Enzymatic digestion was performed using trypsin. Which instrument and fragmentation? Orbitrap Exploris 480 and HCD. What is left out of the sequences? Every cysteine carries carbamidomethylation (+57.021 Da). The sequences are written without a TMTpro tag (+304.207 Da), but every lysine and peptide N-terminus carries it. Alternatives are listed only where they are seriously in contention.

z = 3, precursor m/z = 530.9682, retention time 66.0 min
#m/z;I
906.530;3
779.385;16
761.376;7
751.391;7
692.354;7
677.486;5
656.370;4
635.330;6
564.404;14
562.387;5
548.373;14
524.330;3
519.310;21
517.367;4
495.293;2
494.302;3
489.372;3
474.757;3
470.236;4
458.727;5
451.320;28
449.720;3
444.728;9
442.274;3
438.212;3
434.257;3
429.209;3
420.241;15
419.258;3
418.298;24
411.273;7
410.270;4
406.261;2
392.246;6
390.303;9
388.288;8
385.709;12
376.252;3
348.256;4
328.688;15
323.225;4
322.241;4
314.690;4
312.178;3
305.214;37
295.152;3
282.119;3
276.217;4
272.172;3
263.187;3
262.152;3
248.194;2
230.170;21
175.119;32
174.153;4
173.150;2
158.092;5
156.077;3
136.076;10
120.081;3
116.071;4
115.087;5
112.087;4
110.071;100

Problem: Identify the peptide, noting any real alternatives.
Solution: DVHNLCPK (firm, 99%)

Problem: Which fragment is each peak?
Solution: imm H (110.071), whole tag (305.214), b3²⁺ (328.688), b4²⁺ (385.709), a1 (392.246), b1 (420.241), y1 (451.320), b2 (519.310), y2 (548.373), b3 (656.370)
Probably mixed in: SQDGSHLLK, charge 3, m/z 531.65; its peaks: y2 (564.404), b3 (635.330), y3 (677.486), b4 (692.354), b5 (779.385)